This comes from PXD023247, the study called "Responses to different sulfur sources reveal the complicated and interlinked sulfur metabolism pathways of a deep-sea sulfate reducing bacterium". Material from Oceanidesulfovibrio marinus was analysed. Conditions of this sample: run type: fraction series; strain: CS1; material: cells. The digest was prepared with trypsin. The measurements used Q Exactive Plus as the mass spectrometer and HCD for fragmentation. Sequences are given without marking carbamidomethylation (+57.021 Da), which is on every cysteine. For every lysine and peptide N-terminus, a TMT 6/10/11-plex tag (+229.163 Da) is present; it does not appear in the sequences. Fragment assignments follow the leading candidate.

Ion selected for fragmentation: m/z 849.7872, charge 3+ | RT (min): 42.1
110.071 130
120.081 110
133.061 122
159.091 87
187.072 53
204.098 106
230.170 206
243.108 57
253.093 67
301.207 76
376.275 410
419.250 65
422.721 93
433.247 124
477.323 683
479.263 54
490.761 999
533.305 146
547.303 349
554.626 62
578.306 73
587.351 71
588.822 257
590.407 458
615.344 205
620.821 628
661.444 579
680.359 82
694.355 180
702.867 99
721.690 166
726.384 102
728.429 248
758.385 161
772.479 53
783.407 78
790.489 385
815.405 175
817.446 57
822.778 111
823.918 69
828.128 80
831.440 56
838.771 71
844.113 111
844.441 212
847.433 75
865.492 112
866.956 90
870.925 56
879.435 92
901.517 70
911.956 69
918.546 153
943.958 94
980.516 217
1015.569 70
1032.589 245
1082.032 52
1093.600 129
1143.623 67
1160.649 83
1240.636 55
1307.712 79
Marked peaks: 490.761 [b6^2+], 477.323 [y2], 620.821 [b8^2+], 661.444 [y4], 590.407 [y3], 376.275 [y1], 790.489 [y5], 547.303 [b7^2+], 728.429 [b4], 1032.589 [y7], 980.516 [b6], 844.441 [prec-17^3+ isotope], 230.170 [cleaved tag], 615.344 [b3], 694.355 [b9^2+], 815.405 [b11^2+], 758.385 [b10^2+], 918.546 [y6], 110.071 [Imm-H], 1093.600 [b7], 433.247 [b5^2+], 865.492 [b5], 844.113 [prec-17^3+], 120.081 [Imm-F], 943.958 [b13^2+], 879.435 [b12^2+], 159.091 [Imm-W], 1160.649 [y8], 1307.712 [y9], 301.207 [b1], 587.351 [a3], 901.517 [y6-17], 1015.569 [y7-17], 1143.623 [y8-17], 253.093 [internal HD], 243.108 [internal QN], 870.925 [b12-17^2+], 1240.636 [b8], 479.263 [internal LHDI], 772.479 [y5-18]
Peptide matches:
- AWQLHDIM(ox)FQNQEALTK (high)
PTMs: oxidation on M8; Elemental formula: C109[13C]8H181N27[15N]2O32S; Share of listed intensity explained: 79%; Cleavages seen: 15 of 16; Measured neutral mass: 2546.340 Da